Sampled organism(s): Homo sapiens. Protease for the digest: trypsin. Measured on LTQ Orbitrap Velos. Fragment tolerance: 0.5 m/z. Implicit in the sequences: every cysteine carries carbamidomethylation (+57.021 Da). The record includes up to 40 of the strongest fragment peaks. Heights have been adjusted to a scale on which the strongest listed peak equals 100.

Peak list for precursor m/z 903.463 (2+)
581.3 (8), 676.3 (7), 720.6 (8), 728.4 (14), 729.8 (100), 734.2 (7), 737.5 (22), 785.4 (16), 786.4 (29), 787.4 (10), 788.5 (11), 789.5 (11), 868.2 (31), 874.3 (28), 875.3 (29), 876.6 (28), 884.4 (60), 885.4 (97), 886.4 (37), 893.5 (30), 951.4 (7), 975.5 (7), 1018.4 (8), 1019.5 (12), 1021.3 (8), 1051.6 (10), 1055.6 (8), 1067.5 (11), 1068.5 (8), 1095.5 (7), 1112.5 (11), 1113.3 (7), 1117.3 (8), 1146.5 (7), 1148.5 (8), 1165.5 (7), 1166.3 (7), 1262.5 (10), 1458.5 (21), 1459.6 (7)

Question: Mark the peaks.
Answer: y5 = 581.3 | y6 = 728.4 | y13^2 = 729.8 | y7 = 785.4 | y14^2 = 786.4 | y15^2 = 868.2 | b8 = 874.3 | y9 = 1019.5 | b9 = 1021.3 | y10 = 1148.5 | y11 = 1262.5 | y13 = 1458.5 | y13 M+1 = 1459.6

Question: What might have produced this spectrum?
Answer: AYLPVNESFGFTADLR[+6.0201]
Confidence in the match: high
Other candidates: none close

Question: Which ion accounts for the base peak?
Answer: m/z 729.8 represents y13^2, namely the last 13 residues (PVNESFGFTADLR), charge 2+.

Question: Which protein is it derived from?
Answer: Elongation factor 2 (EEF2, P13639), residues 786 to 801.

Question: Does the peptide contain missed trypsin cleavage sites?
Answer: Zero missed sites.